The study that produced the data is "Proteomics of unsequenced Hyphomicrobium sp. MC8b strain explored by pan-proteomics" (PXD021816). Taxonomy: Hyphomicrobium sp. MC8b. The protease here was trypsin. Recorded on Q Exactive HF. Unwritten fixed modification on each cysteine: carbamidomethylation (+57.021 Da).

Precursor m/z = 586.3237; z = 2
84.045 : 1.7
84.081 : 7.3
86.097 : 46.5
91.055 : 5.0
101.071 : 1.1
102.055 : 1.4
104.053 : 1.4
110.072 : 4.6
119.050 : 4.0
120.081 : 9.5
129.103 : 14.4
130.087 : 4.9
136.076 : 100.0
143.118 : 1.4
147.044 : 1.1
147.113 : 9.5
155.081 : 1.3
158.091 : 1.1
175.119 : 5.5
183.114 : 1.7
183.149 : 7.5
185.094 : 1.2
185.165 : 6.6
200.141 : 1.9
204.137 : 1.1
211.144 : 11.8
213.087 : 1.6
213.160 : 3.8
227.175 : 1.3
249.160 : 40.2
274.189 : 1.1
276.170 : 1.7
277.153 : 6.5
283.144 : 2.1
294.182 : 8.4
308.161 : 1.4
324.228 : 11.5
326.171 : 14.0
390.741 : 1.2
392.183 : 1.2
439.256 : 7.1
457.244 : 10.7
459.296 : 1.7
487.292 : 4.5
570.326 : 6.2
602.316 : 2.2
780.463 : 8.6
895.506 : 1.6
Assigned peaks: 147.113 = y1, 294.182 = y2, 457.244 = y3, 570.326 = y4, 780.463 = y6, 390.741 = y6^2, 895.506 = y7, 277.153 = b2, 392.183 = b3, 602.316 = b5, 129.103 = y1-18, 130.087 = y1-17, 276.170 = y2-18, 249.160 = a2, 183.149 = int PL-28, 185.094 = int DP-28, 211.144 = int PL, 213.087 = int DP, 227.175 = int LL, 324.228 = int PLL, 326.171 = int LDP, 439.256 = int LDPL, 487.292 = int PLLY, 84.081 = immonium K-17, 86.097 = immonium L/I, 120.081 = immonium F, 136.076 = immonium Y
Matches:
- YLDPLLYFK (secure)
Modifications: none | Precursor mass error: +0.3 ppm | Matched intensity: 87% | Bonds covered: 6 of 8 | From protein: Serine acetyltransferase (SAMN04488557_4049, A0A1I7NWI5) | Residues: 106-114 | Stretches of unproven order: Y1-L2, P4-L5